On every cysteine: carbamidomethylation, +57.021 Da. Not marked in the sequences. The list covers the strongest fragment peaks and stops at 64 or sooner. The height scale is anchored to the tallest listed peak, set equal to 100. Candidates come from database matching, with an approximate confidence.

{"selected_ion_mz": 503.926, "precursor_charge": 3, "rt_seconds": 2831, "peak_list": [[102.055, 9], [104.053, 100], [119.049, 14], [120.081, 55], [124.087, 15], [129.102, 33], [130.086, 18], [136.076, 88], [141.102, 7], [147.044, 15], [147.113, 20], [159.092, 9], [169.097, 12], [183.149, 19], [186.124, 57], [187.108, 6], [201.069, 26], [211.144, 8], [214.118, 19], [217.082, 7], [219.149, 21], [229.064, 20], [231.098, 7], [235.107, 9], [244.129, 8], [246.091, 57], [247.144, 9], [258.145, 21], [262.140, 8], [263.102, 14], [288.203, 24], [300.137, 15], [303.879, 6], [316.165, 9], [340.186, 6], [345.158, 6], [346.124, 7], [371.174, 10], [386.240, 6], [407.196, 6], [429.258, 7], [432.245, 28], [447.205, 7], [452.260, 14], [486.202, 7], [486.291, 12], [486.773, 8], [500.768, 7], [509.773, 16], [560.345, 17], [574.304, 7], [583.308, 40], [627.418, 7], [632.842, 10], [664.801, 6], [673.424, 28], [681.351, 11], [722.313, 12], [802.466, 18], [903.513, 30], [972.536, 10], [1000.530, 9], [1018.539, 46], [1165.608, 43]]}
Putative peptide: MNVFDTELKGLS[+27.9949]K [probable, 90%]
PTMs: formylation on S12 | Formula: C66H108N16O22S | Monoisotopic mass: 1508.7545 Da | Cleavages seen: 10 of 12 | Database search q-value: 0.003 | Protein: Sarcoplasmic/endoplasmic reticulum calcium ATPase 2 (ATP2A2, P16615) | Residues whose order the peaks leave open: M1-N2, G10-L11
Ions assigned: imm E = 102.055; imm M = 104.053; imm F = 120.081; y1-H2O = 129.102; y1-NH3 = 130.086; y1 = 147.113; internal KG = 186.124; internal NV = 214.118; internal DT = 217.082; internal VF-CO = 219.149; b2-NH3 = 229.064; internal TE = 231.098; internal FD-CO = 235.107; y2-H2O = 244.129; b2 = 246.091; internal VF = 247.144; y2 = 262.140; internal FD = 263.102; b3 = 345.158; internal DTE = 346.124; y4 = 432.245; y8++ = 452.260; y9-H2O++ = 500.768; y9++ = 509.773; y5 = 560.345; y10-H2O++ = 574.304; y10++ = 583.308; y11++ = 632.842; y6 = 673.424; y12-NH3++ = 681.351; y7 = 802.466; y8 = 903.513; y9-H2O = 1000.530; y9 = 1018.539; y10 = 1165.608

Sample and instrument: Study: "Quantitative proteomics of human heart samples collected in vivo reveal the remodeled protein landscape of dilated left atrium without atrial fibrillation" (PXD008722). Organism: Homo sapiens. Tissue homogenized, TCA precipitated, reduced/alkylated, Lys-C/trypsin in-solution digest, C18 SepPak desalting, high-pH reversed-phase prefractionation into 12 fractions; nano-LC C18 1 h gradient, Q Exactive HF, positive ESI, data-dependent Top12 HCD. Sample conditions: material: right atrium biopsy; clinical group: mitral valve regurgitation; fraction: 1. Proteolysis: trypsin. Peptides were fragmented with HCD.